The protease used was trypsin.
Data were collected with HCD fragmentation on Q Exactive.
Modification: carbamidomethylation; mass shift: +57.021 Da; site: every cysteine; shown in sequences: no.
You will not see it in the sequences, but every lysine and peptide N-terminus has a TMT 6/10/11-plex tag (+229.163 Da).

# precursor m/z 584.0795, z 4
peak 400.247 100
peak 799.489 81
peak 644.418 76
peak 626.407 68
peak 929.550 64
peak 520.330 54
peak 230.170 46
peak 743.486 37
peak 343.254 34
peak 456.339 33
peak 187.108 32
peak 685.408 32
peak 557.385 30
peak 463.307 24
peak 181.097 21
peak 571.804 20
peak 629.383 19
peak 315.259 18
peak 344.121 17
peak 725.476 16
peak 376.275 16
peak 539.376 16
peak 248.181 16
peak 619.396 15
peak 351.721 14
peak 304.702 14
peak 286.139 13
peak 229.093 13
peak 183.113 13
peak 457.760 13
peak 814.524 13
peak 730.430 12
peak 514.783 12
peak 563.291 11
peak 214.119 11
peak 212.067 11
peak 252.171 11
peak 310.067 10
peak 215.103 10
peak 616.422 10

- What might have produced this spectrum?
  LITSVADVVNNDPM(ox)VGSK [fairly high, 90%]

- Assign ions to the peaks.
  187.108 int SV, 214.119 int VN, 215.103 int DV, 229.093 int NN, 230.170 whole tag, 286.139 int VAD, 315.259 a1, 343.254 b1, 344.121 int NND, 376.275 y1, 456.339 b2, 463.307 y2, 520.330 y3, 539.376 b3-H2O, 557.385 b3, 616.422 a4, 619.396 y4, 626.407 b4-H2O, 644.418 b4, 725.476 b5-H2O, 743.486 b5, 799.489 y6-CH4SO, 814.524 b6, 929.550 b7

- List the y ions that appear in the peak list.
  y1, y2, y3 and y4.